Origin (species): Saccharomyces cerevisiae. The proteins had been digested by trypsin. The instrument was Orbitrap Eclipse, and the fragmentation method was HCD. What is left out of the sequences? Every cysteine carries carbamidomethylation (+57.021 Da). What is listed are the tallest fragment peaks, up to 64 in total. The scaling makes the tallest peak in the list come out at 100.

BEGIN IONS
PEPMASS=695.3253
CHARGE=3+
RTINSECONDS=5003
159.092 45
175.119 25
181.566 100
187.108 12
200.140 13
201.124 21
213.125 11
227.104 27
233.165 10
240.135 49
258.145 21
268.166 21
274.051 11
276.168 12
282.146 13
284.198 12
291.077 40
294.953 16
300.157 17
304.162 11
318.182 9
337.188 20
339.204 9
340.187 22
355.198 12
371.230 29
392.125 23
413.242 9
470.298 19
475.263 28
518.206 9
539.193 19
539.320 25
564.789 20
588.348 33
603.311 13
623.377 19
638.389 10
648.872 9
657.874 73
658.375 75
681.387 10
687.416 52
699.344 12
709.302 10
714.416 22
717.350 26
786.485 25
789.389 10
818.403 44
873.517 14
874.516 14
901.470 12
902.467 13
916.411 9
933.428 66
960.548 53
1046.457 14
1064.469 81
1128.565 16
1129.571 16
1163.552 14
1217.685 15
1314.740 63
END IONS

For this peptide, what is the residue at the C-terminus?
R, arginine.

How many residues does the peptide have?
A total of 16 residues.

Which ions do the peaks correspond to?
immonium W (159.092); y1+ (175.119); y2+ (304.162); b4-NH3+ (518.206); y4+ (603.311); y5-H2O+ (699.344); y5+ (717.350); y6+ (818.403); y7-NH3+ (916.411); y7+ (933.428); y8-H2O+ (1046.457); y8+ (1064.469)

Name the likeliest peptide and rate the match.
QGWYLSWVMDTNK(ac)EER, 99%